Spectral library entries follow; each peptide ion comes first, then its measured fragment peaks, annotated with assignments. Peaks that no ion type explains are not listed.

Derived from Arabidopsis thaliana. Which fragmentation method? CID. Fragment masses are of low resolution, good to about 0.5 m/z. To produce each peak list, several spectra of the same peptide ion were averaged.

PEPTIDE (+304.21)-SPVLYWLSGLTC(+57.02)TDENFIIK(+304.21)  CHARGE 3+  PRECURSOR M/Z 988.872
{392.3, 0.09} <b1>
{451.4, 0.58} <y1>
{564.5, 0.46} <y2>
{677.6, 0.25} <y3>
{678.6, 0.04} <y3 isotope>
{701.5, 0.10} <b4>
{824.6, 0.11} <y4>
{864.6, 0.21} <b5>
{1014.3, 0.03} <b15++>
{1144.8, 1.00} <b17++>
{1232.7, 0.07} <b8-H2O>
{1238.6, 0.10} <y18++>
{1249.0, 0.31} <b19-H2O++>
{1257.6, 0.28} <b19++>
{1420.8, 0.27} <b10>
{1521.8, 0.09} <b11>
{1522.8, 0.07} <b11 isotope>
Est. probability: 0.99

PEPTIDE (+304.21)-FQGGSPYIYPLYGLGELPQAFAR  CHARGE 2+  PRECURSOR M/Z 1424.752
{580.4, 0.09} <b2>
{689.5, 0.25} <y6>
{753.5, 0.06} <a5>
{763.5, 0.12} <b5-H2O>
{781.4, 0.22} <b5>
{802.5, 0.17} <y7>
{803.5, 0.06} <y7 isotope>
{1013.7, 0.07} <a7>
{1041.6, 0.19} <b7>
{1042.7, 0.07} <b7 isotope>
{1106.8, 0.07} <y20++>
{1126.7, 0.10} <a8>
{1154.7, 0.50} <b8>
{1155.7, 0.24} <b8 isotope>
{1158.7, 0.26} <y11>
{1159.7, 0.15} <y11 isotope>
{1289.7, 0.07} <a9>
{1299.9, 0.08} <b9-H2O>
{1317.7, 0.75} <b9>
{1318.7, 0.29} <b9 isotope>
{1321.9, 0.14} <y12>
{1322.8, 0.06} <y12 isotope>
{1528.0, 0.07} <b11>
{1531.9, 1.00} <y14>
{1532.9, 0.63} <y14 isotope>
{1691.0, 0.10} <b12>
{1692.0, 0.11} <b12 isotope>
{1695.0, 0.63} <y15>
{1696.0, 0.44} <y15 isotope>
{1807.9, 0.14} <y16>
{1809.0, 0.10} <y16 isotope>
{1861.1, 0.08} <b14>
{1862.2, 0.07} <b14 isotope>
{1900.0, 0.17} <b15-H2O>
Est. probability: 0.99

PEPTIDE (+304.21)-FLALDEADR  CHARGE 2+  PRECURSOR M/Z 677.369
{361.3, 0.17} <y3>
{452.3, 0.44} <b1>
{453.2, 0.09} <b1 isotope>
{490.1, 0.94} <y4>
{491.3, 0.16} <y4 isotope>
{537.4, 0.13} <a2>
{565.4, 0.16} <b2>
{605.3, 0.11} <y5>
{636.3, 0.27} <b3>
{637.4, 0.11} <b3 isotope>
{718.4, 0.17} <y6>
{731.5, 0.07} <b4-H2O>
{749.5, 0.16} <b4>
{750.4, 0.09} <b4 isotope>
{789.3, 0.49} <y7>
{790.3, 0.19} <y7 isotope>
{864.4, 1.00} <b5>
{865.5, 0.32} <b5 isotope>
{902.4, 0.64} <y8>
{903.4, 0.23} <y8 isotope>
{993.5, 0.17} <b6>
{994.4, 0.11} <b6 isotope>
{1046.6, 0.66} <b7-H2O>
{1047.6, 0.30} <b7-H2O isotope>
{1064.6, 0.09} <b7>
{1179.7, 0.40} <b8>
{1180.6, 0.22} <b8 isotope>
Est. probability: 0.99

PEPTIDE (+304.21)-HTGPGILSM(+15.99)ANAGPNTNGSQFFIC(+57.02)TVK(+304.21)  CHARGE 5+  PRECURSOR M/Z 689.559
{451.4, 0.78} <y1>
{452.5, 0.15} <y1 isotope>
{491.1, 1.00} <b7++>
{550.4, 0.16} <y2>
{651.3, 0.18} <y3>
{679.4, 0.56} <b4-H2O>
{697.2, 0.10} <b4>
{736.1, 0.62} <b12++>
{746.1, 0.41} <y10++>
{764.7, 0.52} <b13++>
{811.6, 0.16} <y4>
{959.3, 0.59} <y14++>
{987.4, 0.33} <y15++>
{1023.2, 0.10} <y16++>
Est. probability: 0.99